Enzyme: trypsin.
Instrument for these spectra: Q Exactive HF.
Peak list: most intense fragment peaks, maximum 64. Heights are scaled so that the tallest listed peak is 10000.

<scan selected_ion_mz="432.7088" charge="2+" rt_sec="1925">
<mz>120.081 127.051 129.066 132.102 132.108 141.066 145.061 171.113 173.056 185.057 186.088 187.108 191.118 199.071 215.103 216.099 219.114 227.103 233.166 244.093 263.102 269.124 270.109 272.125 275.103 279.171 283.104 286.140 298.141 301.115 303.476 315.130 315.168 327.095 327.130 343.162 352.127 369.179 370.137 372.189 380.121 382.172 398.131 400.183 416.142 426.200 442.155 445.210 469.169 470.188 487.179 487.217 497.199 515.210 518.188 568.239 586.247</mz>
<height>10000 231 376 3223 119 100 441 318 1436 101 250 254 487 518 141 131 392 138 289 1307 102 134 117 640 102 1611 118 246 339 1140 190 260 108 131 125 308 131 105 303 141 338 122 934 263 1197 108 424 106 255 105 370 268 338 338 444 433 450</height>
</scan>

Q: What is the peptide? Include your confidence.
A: DGAGDVAFI (confident, 99%)

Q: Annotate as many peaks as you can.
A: F immonium at 120.081; internal-GA at 129.066; y_1 at 132.102; a_2 at 145.061; internal-VA at 171.113; b_2 at 173.056; internal-GAG at 186.088; internal-DV-CO at 187.108; internal-AF-CO at 191.118; internal-DV at 215.103; a_3 at 216.099; internal-AF at 219.114; b_3 at 244.093; internal-GDV at 272.125; y_2 at 279.171; b_4-H2O at 283.104; internal-DVA at 286.140; b_4 at 301.115; internal-AGDV at 343.162; b_5-H2O at 398.131; b_5 at 416.142; a_6 at 487.217; b_6-H2O at 497.199; b_6 at 515.210; b_7-H2O at 568.239; b_7 at 586.247